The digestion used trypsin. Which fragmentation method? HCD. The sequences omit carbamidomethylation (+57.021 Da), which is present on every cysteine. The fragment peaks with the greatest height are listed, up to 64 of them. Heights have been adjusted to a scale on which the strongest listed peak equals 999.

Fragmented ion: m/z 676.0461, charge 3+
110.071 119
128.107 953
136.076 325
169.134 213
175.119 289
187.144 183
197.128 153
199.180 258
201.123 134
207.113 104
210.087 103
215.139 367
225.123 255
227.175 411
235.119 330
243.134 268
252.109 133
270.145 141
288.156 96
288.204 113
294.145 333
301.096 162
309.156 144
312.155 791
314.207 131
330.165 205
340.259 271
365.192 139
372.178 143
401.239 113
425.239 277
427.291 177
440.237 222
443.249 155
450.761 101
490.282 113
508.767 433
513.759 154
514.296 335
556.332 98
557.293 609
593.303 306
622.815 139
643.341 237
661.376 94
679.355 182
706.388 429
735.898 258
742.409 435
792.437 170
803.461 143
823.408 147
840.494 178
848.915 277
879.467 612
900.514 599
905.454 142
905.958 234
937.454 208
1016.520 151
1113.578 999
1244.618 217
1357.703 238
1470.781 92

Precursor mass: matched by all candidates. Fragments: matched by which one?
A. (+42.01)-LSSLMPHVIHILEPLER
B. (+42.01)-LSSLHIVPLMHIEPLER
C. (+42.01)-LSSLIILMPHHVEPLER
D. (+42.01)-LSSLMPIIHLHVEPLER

Option: C; peptide: (+42.01)-LSSLIILMPHHVEPLER.

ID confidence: firm
Labelled peaks:
mz,ion
175.119,y1 +R
514.296,y4 +PLE
643.341,y5 +E
742.409,y6 +V
879.467,y7 +H
440.237,y7++
1016.520,y8 +H
508.767,y8++
1113.578,y9 +P
557.293,y9++
1244.618,y10 +M
622.815,y10++
1357.703,y11 +L
679.355,y11++
1470.781,y12 +I
735.898,y12++
792.437,y13++ +I
243.134,b2 +(+42.01)-LS
330.165,b3 +S
443.249,b4 +L
556.332,b5 +I
225.123,b2-H2O
312.155,b3-H2O
425.239,b4-H2O
128.107,a1
215.139,a2
199.180,int LI-CO
201.123,int SL
227.175,int LI
235.119,int PH
270.145,int SSL-H2O
288.156,int SSL
314.207,int SLI
340.259,int LII
372.178,int PHH
401.239,int SSLI
427.291,int SLII
110.071,imm(H)